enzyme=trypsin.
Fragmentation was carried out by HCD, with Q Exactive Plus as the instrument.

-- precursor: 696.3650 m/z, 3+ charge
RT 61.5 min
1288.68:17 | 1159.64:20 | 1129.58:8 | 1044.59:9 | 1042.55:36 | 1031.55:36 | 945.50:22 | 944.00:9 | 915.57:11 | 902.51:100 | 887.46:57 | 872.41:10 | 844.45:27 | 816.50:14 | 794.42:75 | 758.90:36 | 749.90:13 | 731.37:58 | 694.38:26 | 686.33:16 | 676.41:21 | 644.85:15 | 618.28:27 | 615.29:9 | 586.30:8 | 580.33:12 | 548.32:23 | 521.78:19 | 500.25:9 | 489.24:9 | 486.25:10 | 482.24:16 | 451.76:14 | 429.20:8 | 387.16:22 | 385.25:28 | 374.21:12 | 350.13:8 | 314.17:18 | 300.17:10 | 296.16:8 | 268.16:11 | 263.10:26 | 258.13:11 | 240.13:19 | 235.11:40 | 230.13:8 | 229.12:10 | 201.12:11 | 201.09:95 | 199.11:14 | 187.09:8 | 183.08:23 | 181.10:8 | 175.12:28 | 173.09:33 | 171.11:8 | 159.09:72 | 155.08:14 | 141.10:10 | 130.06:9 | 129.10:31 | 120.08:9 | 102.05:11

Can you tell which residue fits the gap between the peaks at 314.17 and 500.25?
The distance between the peaks is 186.08, which fits the residue mass of tryptophan (W), 186.08.

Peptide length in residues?
Peptide length = 17 residues.

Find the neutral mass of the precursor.
A neutral mass of 2086.073 Da follows from (m/z − 1.00728) × 3.

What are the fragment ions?
| m/z | ion |
|---|---|
| 175.12 | y1 +R |
| 385.25 | y3 +PL |
| 548.32 | y4 +Y |
| 676.41 | y5 +K |
| 902.51 | y7 +PE |
| 451.76 | y7^2 |
| 1031.55 | y8 +E |
| 1159.64 | y9 +K |
| 580.33 | y9^2 |
| 1288.68 | y10 +E |
| 644.85 | y10^2 |
| 694.38 | y11^2 +V |
| 758.90 | y12^2 +E |
| 794.42 | y13^2 +A |
| 887.46 | y14^2 +W |
| 944.00 | y15^2 +I |
| 201.09 | b2 +EA |
| 314.17 | b3 +I |
| 500.25 | b4 +W |
| 749.90 | y12-18^2 |
| 183.08 | b2-18 |
| 296.16 | b3-18 |
| 482.24 | b4-18 |
| 102.05 | a1 |
| 173.09 | a2 |
| 201.12 | internal EV-28 |
| 229.12 | internal EV |
| 300.17 | internal IW |
| 387.16 | internal WAE |
| 429.20 | internal AEVE |
| 159.09 | imm W |

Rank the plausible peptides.
EAIWAEVEKEPEKYPLR
ID confidence: 99%
Runners-up: none found

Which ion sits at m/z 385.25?
m/z: 385.25 | Ion: y3 | Description: the last 3 residues (PLR), charge 1+